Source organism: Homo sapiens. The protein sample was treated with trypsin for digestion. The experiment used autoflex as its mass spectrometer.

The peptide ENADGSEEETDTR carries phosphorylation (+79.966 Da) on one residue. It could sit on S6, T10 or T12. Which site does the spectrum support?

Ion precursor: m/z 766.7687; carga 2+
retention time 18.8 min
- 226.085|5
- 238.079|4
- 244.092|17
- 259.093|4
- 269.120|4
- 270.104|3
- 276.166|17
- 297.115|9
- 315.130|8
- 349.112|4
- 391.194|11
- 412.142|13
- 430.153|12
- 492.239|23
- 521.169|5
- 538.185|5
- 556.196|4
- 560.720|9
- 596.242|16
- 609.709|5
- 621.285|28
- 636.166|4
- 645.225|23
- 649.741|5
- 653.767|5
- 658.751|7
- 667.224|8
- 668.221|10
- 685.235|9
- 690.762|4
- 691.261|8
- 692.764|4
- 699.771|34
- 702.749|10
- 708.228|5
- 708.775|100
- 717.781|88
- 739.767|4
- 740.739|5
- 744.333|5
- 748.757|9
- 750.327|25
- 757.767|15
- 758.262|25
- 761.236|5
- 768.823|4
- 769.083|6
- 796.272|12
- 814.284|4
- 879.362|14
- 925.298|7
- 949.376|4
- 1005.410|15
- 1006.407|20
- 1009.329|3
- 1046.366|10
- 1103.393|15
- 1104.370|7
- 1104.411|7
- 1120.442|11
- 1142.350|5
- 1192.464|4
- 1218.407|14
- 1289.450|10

It is S6, and not T10, that fits y4 at 492.239, y5 at 621.285 and y6 at 750.327. It is S6, and not T12, that fits y4 at 492.239, y5 at 621.285 and y6 at 750.327. It sits on S6: ENADGS[Phospho]EEETDTR.

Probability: 99%
Peak assignments: b2-H2O at 226.085; b2 at 244.092; internal EE at 259.093; y2 at 276.166; b3-H2O at 297.115; b3 at 315.130; y3 at 391.194; b4-H2O at 412.142; b4 at 430.153; y4 at 492.239; b6-H3PO4 at 556.196; y10-H3PO4++ at 560.720; y11-H3PO4++ at 596.242; y10++ at 609.709; y5 at 621.285; b6-H2O at 636.166; y11++ at 645.225; b7-H3PO4 at 685.235; precursor-H3PO4++ at 717.781; y6 at 750.327; precursor-H2O++ at 757.767; precursor-NH3++ at 758.262; b8-H3PO4 at 814.284; y7 at 879.362; y9-H3PO4 at 1005.410; y8 at 1046.366; y9 at 1103.393; y10-H3PO4 at 1120.442; b10 at 1142.350; y10 at 1218.407; y11 at 1289.450